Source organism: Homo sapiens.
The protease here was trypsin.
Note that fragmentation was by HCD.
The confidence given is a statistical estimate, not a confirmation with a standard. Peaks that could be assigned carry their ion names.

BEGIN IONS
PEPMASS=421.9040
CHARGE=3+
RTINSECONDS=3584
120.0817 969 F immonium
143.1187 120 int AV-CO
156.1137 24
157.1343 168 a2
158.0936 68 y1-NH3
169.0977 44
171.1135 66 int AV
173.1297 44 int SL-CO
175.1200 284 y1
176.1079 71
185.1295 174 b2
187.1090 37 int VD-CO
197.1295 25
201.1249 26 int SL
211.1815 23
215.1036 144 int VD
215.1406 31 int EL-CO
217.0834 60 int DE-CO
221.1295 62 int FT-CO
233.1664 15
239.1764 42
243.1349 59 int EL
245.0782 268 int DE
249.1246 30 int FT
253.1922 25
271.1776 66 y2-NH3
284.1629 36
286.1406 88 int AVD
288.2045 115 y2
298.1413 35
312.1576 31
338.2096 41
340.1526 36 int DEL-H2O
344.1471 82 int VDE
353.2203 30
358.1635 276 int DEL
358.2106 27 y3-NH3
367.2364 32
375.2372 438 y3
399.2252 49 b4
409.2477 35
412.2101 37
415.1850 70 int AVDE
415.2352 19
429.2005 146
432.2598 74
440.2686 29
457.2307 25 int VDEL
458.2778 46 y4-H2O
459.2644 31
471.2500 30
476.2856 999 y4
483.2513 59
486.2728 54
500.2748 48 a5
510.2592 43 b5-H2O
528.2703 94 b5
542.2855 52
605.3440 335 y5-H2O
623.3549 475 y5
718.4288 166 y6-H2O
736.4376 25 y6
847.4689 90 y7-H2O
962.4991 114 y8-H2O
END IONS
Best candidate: IAVDELFTSLR
Chance of being right: 0.99
Elemental formula: C57H94N14O18
Calculated monoisotopic mass: 1262.6871 Da
Error: +2.5 ppm
Intensity explained: 86%
Bond coverage: 8 of 10
Protein match: Sec1 family domain-containing protein 2 (SCFD2, Q8WU76)
Organism: Homo sapiens
Measured neutral mass: 1262.690 Da
Stretches of unproven order: I1-A2, V3-D4